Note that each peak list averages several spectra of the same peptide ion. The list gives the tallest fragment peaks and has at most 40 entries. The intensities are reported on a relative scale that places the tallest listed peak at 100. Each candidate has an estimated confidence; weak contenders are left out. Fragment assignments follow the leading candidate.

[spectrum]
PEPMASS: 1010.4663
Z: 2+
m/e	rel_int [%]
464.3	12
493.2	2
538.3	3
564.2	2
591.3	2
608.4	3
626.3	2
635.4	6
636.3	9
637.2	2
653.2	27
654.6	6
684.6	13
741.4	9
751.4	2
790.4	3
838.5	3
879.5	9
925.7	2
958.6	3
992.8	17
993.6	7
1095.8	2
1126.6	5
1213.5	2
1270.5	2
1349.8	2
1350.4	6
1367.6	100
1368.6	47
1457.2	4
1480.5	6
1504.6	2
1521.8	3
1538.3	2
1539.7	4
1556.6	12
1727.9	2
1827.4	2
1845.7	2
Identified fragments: 464.3 [y4] | 751.4 [y7 +STV] | 838.5 [y8 +S] | 1126.6 [y11 +NSS] | 1213.5 [y12 +S] | 1270.5 [y13 +G] | 1367.6 [y14 +P] | 684.6 [y14++] | 1480.5 [y15 +L] | 879.5 [y17++ +YN] | 653.2 [b5] | 1556.6 [b15] | 1845.7 [b18 +STT] | 635.4 [b5-H2O] | 636.3 [b5-NH3] | 790.4 [b7-NH3] | 1539.7 [b15-NH3] | 637.2 [b5-NH3 M+1] | 1368.6 [y14 M+1]
Candidate: DFYNLPGSNSSSSTVSTTR
Confidence: firm
Other candidates: none
Protein's organism: Schizosaccharomyces pombe

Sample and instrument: Species of origin: Schizosaccharomyces pombe. Fragmentation type: CID. The fragment scans are low resolution (about ±0.5 m/z).